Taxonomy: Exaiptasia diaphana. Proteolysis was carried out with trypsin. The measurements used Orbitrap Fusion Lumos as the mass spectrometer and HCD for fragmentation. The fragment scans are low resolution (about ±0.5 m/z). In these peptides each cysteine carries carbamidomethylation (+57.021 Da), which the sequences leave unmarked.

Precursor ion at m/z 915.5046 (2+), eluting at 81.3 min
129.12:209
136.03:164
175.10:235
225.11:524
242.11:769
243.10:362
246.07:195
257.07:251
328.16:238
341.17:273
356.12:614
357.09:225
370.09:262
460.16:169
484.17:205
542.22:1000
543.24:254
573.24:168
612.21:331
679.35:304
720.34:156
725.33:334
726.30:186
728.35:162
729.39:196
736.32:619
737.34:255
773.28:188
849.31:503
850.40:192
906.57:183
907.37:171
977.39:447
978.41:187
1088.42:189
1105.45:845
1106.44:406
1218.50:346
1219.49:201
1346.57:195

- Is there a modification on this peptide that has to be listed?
  Yes. Modification list: acetylation on the N-terminus.

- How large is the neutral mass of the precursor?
  The calculation (m/z − 1.00728) × 2 returns 1828.995 Da.

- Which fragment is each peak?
  y1 +R at 175.10, y2 +A at 246.07, y5 +PAQ at 542.22, y6 +H at 679.35, y7 +G at 736.32, y8 +L at 849.31, y9 +Q at 977.39, y10 +Q at 1105.45, y11 +I at 1218.50, y12 +Q at 1346.57, b3 +[Acetyl]-SLI at 356.12, b4 +Q at 484.17, b5 +Q at 612.21, b6 +I at 725.33, y10-NH3 at 1088.42, b2-H2O at 225.11, a3 at 328.16, p-H2O²⁺ at 906.57, y5 iso1 at 543.24, b6 iso1 at 726.30, y7 iso1 at 737.34, y8 iso1 at 850.40, y9 iso1 at 978.41, y10 iso1 at 1106.44, y11 iso1 at 1219.49

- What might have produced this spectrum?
  [Acetyl]-SLIQQIQQLGHPAQAR
Confidence in the match: 99%